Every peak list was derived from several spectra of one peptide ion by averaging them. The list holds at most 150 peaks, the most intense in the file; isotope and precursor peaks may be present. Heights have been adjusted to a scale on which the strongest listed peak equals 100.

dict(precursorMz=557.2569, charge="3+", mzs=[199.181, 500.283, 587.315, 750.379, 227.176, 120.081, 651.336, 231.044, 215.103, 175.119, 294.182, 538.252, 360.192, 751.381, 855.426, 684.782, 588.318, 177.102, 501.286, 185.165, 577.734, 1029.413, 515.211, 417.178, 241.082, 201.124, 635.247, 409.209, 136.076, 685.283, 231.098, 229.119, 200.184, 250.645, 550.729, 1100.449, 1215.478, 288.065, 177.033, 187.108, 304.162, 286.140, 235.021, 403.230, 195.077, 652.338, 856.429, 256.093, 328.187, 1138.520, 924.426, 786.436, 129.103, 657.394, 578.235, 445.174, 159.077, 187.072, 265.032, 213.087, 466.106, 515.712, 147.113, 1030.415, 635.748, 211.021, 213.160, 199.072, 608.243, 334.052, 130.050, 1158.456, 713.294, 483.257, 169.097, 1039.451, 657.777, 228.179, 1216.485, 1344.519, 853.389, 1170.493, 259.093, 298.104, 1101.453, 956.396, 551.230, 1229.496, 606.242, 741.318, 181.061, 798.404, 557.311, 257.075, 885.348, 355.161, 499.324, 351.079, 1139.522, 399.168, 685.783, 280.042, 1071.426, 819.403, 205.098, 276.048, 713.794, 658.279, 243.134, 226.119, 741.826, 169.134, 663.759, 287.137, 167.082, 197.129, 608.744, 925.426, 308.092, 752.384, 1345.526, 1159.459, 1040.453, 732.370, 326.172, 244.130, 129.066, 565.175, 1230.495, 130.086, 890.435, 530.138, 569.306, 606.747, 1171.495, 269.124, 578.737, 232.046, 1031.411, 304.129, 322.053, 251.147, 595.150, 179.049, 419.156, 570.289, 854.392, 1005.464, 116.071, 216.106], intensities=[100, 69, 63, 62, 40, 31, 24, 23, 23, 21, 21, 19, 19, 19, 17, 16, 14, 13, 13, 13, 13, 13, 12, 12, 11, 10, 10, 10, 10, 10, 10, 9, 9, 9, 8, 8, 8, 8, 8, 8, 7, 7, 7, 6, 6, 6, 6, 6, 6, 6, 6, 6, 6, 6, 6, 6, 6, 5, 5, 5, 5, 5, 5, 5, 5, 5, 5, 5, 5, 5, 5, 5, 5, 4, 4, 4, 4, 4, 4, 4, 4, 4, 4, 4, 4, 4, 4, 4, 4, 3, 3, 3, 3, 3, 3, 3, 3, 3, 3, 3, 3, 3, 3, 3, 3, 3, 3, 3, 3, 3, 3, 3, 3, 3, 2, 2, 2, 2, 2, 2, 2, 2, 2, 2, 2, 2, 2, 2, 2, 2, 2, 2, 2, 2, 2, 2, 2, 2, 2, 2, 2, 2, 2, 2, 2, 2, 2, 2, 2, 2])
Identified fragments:
199.181  a2
500.283  y4
587.315  y5
750.379  y6
227.176  b2
215.103  internal-VD
175.119  y1
751.381  y6 M+1
588.318  y5 M+1
501.286  y4 M+1
185.165  internal-LV-CO
201.124  internal-VE-CO
136.076  Y immonium
229.119  internal-VE
200.184  a2 M+1
250.645  y4(2+)
187.108  internal-VD-CO
304.162  y2
286.140  internal-VDA
403.230  y3
328.187  internal-LVD
159.077  internal-DA-CO
187.072  internal-DA
213.160  internal-LV
1158.456  y7
713.294  y10-H2O(2+)
483.257  y4-NH3
228.179  b2 M+1
1344.519  y9
1229.496  y8
606.242  y8-H2O(2+)
713.794  y10-H2O(2+) M+1
169.134  internal-PV-CO
663.759  y9-H2O(2+)
287.137  y2-NH3
197.129  internal-PV
752.384  y6 M+2
1345.526  y9 M+1
1159.459  y7 M+1
732.370  y6-H2O
326.172  internal-PVE
1230.495  y8 M+1
569.306  y5-H2O
606.747  y8-H2O(2+) M+1
251.147  y4(2+) M+1
595.150  internal-DAC[Glutathione]
570.289  y5-NH3
216.106  internal-VD M+1
Sequence: LLVDAC[Glutathione]YSPVER [99%]
Mods: glutathionylation on C6
Share of listed intensity explained: 50%
Residues the ladder does not order: none

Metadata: The sample was obtained from Escherichia coli. The fragmentation method was HCD.